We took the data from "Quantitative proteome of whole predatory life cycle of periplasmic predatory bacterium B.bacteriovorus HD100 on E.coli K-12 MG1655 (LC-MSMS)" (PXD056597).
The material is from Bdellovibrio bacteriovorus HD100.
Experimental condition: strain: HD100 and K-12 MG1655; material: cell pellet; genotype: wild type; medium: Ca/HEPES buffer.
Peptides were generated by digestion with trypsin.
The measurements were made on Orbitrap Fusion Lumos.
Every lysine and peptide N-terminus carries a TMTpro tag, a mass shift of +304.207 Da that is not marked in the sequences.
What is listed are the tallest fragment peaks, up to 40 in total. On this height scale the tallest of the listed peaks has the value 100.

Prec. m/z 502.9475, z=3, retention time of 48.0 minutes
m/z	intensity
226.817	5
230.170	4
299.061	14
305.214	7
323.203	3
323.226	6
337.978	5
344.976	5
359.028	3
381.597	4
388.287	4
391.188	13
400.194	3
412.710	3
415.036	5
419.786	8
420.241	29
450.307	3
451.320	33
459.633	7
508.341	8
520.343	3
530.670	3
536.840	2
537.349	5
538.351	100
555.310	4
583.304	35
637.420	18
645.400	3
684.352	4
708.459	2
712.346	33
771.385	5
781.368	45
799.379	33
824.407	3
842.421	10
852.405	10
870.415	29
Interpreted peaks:
451.320	y1
538.351	y2
637.420	y3
708.459	y4
420.241	b1
583.304	b2
712.346	b3
799.379	b4
870.415	b5
520.343	y2-18
781.368	b4-18
852.405	b5-18
555.310	a2
684.352	a3
771.385	a4
842.421	a5
305.214	intact tag
ID: DYESAVSK
Conf.: 99%
Elemental formula: C54[13C]14H109N11[15N]4O22
Monoisotopic mass: 1505.8223 Da
From protein: ATP synthase subunit b (atpF, Q6MGM2)
Organism: Bdellovibrio bacteriovorus
Observed mass: 1505.821 Da
Residues the ladder does not order: none